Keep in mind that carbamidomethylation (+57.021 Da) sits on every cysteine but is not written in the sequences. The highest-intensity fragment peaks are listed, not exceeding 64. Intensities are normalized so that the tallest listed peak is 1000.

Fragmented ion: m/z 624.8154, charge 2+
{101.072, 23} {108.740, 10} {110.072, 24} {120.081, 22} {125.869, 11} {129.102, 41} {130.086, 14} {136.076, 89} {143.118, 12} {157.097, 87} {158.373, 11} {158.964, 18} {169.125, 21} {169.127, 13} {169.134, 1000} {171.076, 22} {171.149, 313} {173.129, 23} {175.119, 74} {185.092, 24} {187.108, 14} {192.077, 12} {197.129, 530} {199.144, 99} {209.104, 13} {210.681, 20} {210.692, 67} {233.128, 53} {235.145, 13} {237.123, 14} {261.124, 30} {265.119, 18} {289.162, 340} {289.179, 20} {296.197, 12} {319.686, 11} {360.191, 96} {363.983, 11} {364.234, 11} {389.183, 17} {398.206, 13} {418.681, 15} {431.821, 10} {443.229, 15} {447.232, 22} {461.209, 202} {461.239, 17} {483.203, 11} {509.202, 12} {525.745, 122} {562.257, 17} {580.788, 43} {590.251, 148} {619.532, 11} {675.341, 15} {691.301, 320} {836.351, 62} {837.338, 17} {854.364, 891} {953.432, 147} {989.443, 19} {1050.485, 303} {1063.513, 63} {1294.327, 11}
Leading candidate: VVPVYTEGDGGR, probability 99%
Molecular formula: C54H85N15O19
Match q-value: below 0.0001
Termini: one end was not made by the enzyme
Order not fixed by the main ion series: G8-D9
Fragment matches: Y immonium at 136.076; internal VP-CO at 169.134; a2 at 171.149; y1 at 175.119; internal VP at 197.129; b2 at 199.144; internal YT-CO at 237.123; internal YT at 265.119; y3 at 289.162; b3 at 296.197; internal PVY at 360.191; y8-H2O++ at 418.681; y5 at 461.209; internal PVYT at 461.239; y10++ at 525.745; y6 at 590.251; y7 at 691.301; y8-H2O at 836.351; y8-NH3 at 837.338; y8 at 854.364; y9 at 953.432; y10 at 1050.485

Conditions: Organism(s): Homo sapiens. Experimental condition: material: brain microvessels; extract: tryptic peptides (FASP). The protease used was trypsin. Instrument: Q Exactive HF; fragmentation: HCD.